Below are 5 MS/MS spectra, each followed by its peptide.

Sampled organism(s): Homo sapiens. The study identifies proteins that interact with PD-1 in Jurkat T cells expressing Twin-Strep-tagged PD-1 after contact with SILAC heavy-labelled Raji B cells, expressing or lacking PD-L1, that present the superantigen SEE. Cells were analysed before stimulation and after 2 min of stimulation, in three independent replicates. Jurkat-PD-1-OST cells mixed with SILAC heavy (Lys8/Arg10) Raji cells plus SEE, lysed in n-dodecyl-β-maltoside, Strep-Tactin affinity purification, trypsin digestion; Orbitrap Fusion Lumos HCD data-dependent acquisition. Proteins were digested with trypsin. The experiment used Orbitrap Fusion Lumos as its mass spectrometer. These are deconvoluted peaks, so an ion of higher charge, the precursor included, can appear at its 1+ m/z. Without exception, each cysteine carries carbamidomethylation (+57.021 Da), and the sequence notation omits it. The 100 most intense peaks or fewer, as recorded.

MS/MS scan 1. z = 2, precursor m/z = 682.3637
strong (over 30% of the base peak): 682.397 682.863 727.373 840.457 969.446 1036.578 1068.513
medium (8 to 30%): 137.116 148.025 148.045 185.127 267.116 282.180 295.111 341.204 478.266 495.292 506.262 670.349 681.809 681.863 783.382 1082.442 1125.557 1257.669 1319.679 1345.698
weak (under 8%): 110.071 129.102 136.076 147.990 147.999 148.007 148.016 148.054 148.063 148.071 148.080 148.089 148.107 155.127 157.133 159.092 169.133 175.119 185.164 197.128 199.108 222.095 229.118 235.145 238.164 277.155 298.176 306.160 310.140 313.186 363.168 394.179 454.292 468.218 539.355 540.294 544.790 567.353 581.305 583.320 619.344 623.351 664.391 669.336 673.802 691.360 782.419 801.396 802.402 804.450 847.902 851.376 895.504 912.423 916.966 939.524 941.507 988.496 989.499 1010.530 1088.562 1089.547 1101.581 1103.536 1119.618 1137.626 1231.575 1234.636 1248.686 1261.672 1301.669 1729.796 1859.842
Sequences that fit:
#1 EPTPVLGSGAAAAGR[Label:13C(6)15N(4)] (99%)
Interpreted peaks: 185.127 y1 | 199.108 a2 | 298.176 int TPV | 310.140 b3-18 | 313.186 y3 | 506.262 b5-18 | 583.320 y7 | 619.344 b6-18 | 670.349 y8 | 727.373 y9 | 840.457 y10 | 939.524 y11 | 1036.578 y12 | 1119.618 y13-18 | 1137.626 y13

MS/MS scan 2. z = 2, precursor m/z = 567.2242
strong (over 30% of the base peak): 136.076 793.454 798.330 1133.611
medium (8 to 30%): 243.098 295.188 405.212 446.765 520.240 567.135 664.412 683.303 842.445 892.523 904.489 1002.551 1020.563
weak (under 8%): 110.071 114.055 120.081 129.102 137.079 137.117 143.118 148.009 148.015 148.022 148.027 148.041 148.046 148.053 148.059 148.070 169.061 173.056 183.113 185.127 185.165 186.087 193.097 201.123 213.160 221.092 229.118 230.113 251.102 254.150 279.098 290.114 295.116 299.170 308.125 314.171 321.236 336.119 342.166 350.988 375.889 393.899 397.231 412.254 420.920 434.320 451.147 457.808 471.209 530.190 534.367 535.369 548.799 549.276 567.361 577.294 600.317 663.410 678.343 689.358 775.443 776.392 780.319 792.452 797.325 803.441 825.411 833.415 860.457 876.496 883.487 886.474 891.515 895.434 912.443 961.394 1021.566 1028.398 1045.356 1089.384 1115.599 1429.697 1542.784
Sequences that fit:
#1 DGYDYDGYR[Label:13C(6)15N(4)] (99%)
Interpreted peaks: 136.076 Y immonium | 137.079 Y immonium isotope | 173.056 b2 | 185.127 y1 | 308.125 a3 | 336.119 b3 | 405.212 y3 | 451.147 b4 | 520.240 y4 | 683.303 y5 | 780.319 y6-18 | 798.330 y6 | 961.394 y7

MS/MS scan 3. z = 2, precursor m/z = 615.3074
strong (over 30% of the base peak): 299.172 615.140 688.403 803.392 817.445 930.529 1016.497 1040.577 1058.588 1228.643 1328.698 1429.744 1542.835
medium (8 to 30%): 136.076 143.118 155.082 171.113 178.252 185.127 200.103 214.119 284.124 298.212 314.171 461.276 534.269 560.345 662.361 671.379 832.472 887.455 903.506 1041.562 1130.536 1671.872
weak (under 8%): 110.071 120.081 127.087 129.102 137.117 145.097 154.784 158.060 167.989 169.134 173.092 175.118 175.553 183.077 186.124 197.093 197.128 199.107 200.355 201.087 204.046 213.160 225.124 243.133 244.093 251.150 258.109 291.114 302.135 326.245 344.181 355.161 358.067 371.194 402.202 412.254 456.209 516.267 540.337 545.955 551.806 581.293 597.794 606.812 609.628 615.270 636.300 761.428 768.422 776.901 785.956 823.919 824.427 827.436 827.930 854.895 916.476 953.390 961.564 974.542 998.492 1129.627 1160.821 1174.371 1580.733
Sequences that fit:
#1 VNEDTMELIR[Label:13C(6)15N(4)] (90%)
Interpreted peaks: 185.127 y1 | 186.124 a2 | 197.093 b2-17 | 214.119 b2 | 298.212 y2 | 540.337 y4 | 671.379 y5 | 887.455 y7 | 998.492 y8-18 | 1016.497 y8 | 1130.536 y9

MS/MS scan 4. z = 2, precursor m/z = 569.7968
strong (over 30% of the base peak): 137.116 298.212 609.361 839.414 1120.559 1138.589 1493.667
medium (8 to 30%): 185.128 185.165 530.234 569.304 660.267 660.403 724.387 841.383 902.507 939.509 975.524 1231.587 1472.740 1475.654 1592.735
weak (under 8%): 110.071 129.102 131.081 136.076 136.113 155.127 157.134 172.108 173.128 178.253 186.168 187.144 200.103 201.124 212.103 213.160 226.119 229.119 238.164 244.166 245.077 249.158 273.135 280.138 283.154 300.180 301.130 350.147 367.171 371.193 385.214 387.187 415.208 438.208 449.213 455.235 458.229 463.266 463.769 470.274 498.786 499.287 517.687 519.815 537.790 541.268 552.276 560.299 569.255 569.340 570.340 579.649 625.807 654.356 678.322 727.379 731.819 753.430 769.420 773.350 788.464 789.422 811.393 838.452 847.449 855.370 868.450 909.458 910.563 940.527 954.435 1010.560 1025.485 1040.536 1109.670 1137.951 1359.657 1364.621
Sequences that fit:
#1 YK[Label:13C(6)15N(2)]DDPVDLR[Label:13C(6)15N(4)] (99%)
Interpreted peaks: 136.076 Y immonium | 185.128 y1 | 283.154 b2-17 | 298.212 y2 | 300.180 b2 | 367.171 int K[Label:13C(6)15N(2)]DD | 415.208 b3 | 530.234 b4 | 609.361 y5 | 724.387 y6 | 839.414 y7 | 841.383 b7 | 975.524 y8 | 1138.589 parent

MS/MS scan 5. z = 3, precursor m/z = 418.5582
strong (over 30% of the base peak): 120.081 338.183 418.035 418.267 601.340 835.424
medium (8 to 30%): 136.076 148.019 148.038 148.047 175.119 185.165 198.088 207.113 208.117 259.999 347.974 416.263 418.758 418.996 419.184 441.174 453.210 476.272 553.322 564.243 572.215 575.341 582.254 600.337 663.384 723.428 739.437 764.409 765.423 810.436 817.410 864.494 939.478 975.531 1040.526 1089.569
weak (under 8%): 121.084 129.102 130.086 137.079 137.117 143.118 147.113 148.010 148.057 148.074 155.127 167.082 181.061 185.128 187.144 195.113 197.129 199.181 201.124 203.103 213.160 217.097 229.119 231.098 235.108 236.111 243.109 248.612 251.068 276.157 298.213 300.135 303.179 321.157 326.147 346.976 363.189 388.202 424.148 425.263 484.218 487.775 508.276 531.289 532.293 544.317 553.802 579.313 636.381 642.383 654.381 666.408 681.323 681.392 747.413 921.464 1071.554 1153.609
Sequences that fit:
#1 FNQVESDK[Label:13C(6)15N(2)]LR[Label:13C(6)15N(4)] (85%)
Interpreted peaks: 120.081 F immonium | 121.084 F immonium isotope | 185.128 y1 | 298.213 y2 | 487.775 y8-18^2+ | 553.802 y9^2+ | 636.381 y5 | 747.413 y6-18 | 765.423 y6 | 864.494 y7 | 975.531 y8-17 | 1089.569 y9-17